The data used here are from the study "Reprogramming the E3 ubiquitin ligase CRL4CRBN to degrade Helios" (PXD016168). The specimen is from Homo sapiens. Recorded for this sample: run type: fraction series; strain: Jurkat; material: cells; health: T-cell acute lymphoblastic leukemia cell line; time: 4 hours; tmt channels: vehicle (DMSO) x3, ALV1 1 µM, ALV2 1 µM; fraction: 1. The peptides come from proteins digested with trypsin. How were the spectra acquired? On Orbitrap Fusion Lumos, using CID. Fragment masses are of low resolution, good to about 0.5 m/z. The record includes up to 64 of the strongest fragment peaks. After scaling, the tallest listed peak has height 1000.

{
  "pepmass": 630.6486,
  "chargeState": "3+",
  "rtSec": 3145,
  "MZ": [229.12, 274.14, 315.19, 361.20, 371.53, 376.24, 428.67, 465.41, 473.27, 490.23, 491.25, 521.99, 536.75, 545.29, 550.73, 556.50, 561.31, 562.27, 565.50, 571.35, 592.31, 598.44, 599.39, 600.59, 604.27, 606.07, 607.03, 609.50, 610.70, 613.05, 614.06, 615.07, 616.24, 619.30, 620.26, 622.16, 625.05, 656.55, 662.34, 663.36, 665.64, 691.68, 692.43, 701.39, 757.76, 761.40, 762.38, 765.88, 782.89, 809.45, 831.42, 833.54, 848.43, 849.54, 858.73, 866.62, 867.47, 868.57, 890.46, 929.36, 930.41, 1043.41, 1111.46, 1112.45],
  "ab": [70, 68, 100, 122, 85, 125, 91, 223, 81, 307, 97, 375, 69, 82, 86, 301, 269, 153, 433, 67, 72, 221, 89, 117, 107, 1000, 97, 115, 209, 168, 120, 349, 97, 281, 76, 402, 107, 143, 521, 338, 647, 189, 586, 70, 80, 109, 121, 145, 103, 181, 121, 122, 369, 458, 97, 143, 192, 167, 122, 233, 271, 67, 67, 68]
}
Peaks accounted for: {"y2": 274.14, "y3": 361.20, "y4": 490.23, "y5": 561.31, "y6": 662.34, "y7": 761.40, "y8": 848.43, "b2": 473.27, "b6": 929.36, "b7²⁺": 521.99, "b8²⁺": 565.50, "b9²⁺": 615.07, "b10²⁺": 665.64, "b14²⁺": 858.73, "y8-NH3": 831.42, "y14-H2O²⁺": 757.76, "b8-H2O": 1111.46, "b8-NH3": 1112.45, "b8-H2O²⁺": 556.50, "b9-H2O²⁺": 606.07, "b10-H2O²⁺": 656.55, "b14-H2O²⁺": 849.54, "y4 iso1": 491.25}
Proposed sequence: (tmt)-QDPDEDISVTAESVR (99%)
Molecular formula: C75[13C]4H129N20[15N]O32
Calculated mass: 1888.9217 Da
Share of listed intensity explained: 50%
Cleavages seen: 10 of 14
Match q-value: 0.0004
Neutral mass: 1888.924 Da